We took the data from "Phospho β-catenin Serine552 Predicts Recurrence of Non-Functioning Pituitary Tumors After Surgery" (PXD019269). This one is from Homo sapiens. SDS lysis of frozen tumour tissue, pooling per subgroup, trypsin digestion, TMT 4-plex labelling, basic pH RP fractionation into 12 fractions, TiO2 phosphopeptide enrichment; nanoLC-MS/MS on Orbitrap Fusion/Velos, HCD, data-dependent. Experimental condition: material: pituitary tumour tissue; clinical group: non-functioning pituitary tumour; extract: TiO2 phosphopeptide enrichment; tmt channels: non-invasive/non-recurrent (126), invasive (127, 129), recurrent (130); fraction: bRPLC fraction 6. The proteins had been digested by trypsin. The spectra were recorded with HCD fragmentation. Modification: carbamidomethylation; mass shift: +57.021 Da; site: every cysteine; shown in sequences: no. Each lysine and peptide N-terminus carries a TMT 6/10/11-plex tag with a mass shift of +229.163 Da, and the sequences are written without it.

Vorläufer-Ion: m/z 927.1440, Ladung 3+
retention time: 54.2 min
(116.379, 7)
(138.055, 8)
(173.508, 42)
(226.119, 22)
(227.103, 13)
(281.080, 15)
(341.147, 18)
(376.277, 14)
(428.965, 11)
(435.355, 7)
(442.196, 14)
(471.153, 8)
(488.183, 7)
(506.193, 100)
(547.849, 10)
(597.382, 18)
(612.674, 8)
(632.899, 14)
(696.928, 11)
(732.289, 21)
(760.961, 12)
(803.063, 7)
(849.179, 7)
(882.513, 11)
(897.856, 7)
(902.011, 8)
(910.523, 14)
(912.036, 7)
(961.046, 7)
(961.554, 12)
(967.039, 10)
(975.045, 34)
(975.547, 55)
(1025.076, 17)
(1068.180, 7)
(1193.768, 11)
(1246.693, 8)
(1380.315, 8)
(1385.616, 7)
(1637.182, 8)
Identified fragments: 281.08 is y2; 506.19 is y4; 732.29 is y6; 547.85 is b8++; 1193.77 is b9; 597.38 is b9++; 632.90 is b10++; 696.93 is b11++; 760.96 is b12++; 910.52 is b15++; 975.05 is b16++; 442.20 is y4-CH4SO; 488.18 is y4-H2O; 902.01 is b15-NH3++; 226.12 is PQ internal; 227.10 is PE internal; 341.15 is PQD internal; 975.55 is b16++ 13C
Possible sequences:
1) VLRPQVTAVAQQNQGEVPEPQDM[+15.9949] (strong)
Mods: oxidation on M23
Theoretical neutral mass: 2778.4173 Da
Precursor error: -2.6 ppm
Matched intensity: 64%
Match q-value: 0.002
Protein match: Cytoplasmic dynein 1 heavy chain 1 (DYNC1H1, Q14204)
Species: Homo sapiens
Measured neutral mass: 2778.410 Da
Cleavage: one end was not made by the enzyme
Residues whose order the peaks leave open: V1-A8, N13-G15, P18-E19, P20-Q21, D22-M23